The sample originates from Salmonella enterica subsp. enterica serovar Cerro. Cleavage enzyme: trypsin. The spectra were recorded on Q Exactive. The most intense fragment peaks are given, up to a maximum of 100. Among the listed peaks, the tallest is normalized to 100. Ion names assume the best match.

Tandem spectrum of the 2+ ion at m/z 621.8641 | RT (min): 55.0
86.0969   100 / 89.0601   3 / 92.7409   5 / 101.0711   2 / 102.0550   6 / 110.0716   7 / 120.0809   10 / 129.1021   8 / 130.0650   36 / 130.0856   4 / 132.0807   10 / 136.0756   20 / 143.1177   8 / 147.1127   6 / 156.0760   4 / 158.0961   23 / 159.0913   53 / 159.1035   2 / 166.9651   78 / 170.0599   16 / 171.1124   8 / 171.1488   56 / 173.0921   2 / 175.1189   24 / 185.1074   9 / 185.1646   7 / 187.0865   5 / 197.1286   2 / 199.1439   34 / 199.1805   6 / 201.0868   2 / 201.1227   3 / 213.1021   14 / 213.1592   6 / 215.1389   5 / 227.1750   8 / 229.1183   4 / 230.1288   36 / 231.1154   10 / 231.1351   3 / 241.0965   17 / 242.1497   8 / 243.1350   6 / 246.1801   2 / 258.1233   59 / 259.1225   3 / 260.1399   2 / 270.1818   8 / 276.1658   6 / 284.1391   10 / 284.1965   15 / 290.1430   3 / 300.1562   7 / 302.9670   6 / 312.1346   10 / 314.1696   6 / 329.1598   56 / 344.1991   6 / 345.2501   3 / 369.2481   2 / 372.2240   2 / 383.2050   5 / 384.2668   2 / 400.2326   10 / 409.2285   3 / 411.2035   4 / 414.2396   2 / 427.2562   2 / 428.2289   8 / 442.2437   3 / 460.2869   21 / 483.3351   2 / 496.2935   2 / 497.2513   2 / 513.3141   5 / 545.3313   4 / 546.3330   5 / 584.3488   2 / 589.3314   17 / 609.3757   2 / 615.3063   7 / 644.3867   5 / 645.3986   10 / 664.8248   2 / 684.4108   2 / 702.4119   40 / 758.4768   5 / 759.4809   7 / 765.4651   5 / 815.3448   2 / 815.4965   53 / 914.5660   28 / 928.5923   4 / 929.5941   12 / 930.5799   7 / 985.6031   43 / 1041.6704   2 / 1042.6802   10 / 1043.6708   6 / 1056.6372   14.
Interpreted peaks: 86.0969 immonium L/I | 258.1233 b2 | 329.1598 b3 | 815.4965 y7 | 159.0913 immonium W | 985.6031 y9 | 702.4119 y6 | 230.1288 a2 | 914.5660 y8 | 175.1189 y1 | 460.2869 y4 | 589.3314 y5 | 284.1965 int AVI | 1056.6372 y10 | 400.2326 a4 | 171.1124 int AV | 428.2289 b4 | 242.1497 int AAV | 143.1177 int AV-CO | 227.1750 int IL | 185.1646 int VI-CO | 199.1805 int IL-CO | 276.1658 y2 | 102.0550 immonium E | 213.1592 int VI | 314.1696 int LEA | 243.1350 int LE | 215.1389 int LT | 201.0868 int EA | 197.1286 int LT-H2O | 173.0921 int EA-CO | 372.2240 y3-NH3 | 427.2562 int ILEA
Plausible peptides:
  WAAVILEALTR, almost certain
Molecular formula: C58H95N15O15 | Calculated mass: 1241.7132 Da | Intensity explained: 53% | Precursor neutral mass: 1241.714 Da | Stretches of unproven order: A8-L9